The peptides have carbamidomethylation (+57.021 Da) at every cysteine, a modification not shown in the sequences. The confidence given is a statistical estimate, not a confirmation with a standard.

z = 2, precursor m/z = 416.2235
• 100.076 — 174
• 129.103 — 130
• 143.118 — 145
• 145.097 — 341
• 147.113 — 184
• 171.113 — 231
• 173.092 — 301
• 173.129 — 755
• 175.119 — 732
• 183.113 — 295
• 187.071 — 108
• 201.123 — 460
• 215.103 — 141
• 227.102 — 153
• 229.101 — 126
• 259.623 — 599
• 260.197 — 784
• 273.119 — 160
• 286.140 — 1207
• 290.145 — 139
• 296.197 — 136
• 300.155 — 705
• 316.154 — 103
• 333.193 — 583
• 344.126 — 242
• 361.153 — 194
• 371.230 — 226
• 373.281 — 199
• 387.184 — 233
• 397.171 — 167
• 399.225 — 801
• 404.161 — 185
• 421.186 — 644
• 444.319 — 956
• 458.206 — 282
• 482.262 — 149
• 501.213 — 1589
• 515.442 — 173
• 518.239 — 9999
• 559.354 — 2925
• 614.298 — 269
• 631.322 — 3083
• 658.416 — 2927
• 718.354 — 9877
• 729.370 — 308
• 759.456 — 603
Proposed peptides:
1. ISLPMDR, 99%
PTMs: none; Mass error: +0.5 ppm; Explained intensity: 65%; Measured neutral mass: 830.432 Da
Interpreted peaks:
a2 173.13
y1 175.12
b2-H2O 183.11
b2 201.12
int. PM 229.10
y4++ 259.62
y2-NH3 273.12
y2 290.15
b3-H2O 296.20
int. PMD 344.13
y3-NH3 404.16
y3 421.19
y4-NH3 501.21
y4 518.24
y5-NH3 614.30
y5 631.32
y6 718.35

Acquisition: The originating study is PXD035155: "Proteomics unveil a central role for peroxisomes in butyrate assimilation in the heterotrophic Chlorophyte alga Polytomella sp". Species of origin: Polytomella sp. SAG 198.80. The peptides result from digestion with trypsin. Data were collected on Q Exactive HF.